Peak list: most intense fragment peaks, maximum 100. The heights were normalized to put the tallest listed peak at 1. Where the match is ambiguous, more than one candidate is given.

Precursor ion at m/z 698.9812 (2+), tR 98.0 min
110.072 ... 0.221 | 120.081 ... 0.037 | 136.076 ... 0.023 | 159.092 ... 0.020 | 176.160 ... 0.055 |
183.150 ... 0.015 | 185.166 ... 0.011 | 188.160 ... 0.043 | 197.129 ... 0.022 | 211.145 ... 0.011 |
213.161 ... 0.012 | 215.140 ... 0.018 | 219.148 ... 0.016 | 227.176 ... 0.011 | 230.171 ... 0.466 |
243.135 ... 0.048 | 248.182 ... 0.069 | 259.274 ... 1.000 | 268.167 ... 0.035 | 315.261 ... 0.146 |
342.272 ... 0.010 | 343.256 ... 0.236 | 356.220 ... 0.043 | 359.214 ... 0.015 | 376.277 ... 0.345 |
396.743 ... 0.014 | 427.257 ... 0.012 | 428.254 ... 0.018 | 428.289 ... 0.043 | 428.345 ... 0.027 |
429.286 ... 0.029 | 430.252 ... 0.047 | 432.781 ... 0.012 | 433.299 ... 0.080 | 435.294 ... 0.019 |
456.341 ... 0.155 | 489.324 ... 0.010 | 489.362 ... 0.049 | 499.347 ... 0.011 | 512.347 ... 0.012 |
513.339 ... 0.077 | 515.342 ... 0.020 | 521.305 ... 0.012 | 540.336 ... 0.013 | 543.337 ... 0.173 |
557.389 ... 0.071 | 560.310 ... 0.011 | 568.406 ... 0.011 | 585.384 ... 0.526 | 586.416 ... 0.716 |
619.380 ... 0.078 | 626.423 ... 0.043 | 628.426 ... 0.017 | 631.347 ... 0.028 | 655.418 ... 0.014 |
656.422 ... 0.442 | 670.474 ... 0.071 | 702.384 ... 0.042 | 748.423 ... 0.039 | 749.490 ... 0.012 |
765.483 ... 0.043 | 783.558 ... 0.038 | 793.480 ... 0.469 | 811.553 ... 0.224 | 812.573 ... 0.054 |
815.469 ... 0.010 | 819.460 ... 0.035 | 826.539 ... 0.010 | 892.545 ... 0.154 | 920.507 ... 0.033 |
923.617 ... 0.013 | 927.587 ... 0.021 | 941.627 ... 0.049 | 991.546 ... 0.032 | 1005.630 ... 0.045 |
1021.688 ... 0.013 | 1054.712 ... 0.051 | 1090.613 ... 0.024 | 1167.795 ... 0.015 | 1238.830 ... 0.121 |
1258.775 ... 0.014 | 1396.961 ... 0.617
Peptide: [TMT6plex]-LLEIIPIK[TMT6plex] (almost certain)
Calculated monoisotopic mass: 1395.9471 Da; Precursor mass error: +0.6 ppm; Backbone bonds with an ion: 6 of 7; From protein: Probable 3-hydroxyacyl-CoA dehydrogenase (fadN, O32178); Location: 170-177; Order taken from the database: none
Peak annotations: 230.17 (intact tag); 315.26 (a1); 343.26 (b1); 356.22 (LEI internal); 376.28 (y1); 428.35 (a2); 456.34 (b2); 489.36 (y2); 557.39 (a3); 568.41 (y3-H2O); 585.38 (b3); 586.42 (y3); 783.56 (a5); 811.55 (b5); 923.62 (y6-H2O); 941.63 (y6); 1021.69 (b7); 1054.71 (y7); 1396.96 (precursor)
Further peaks fit a co-eluting peptide: [TMT6plex]-EAIIHVIVATAEWGK[TMT6plex] (3+), giving 430.25 (b2); 433.30 (y2); 543.34 (b3); 619.38 (y3); 656.42 (b4); 748.42 (y4); 793.48 (b5); 819.46 (y5); 892.55 (b6); 920.51 (y6); 991.55 (y7); 1005.63 (b7); 1090.61 (y8)

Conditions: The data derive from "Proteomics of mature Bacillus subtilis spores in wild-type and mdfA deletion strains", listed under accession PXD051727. Material from Bacillus subtilis PY79 was analysed. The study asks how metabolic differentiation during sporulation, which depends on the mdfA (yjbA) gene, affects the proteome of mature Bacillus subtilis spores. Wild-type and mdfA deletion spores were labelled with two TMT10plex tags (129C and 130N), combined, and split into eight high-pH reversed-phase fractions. Experimental condition: strain: PY79; material: mature spores; extract: high pH reversed-phase peptide fraction; fraction: 7. Protein digestion was performed with trypsin. The mass spectrometer used for acquisition was Orbitrap Fusion.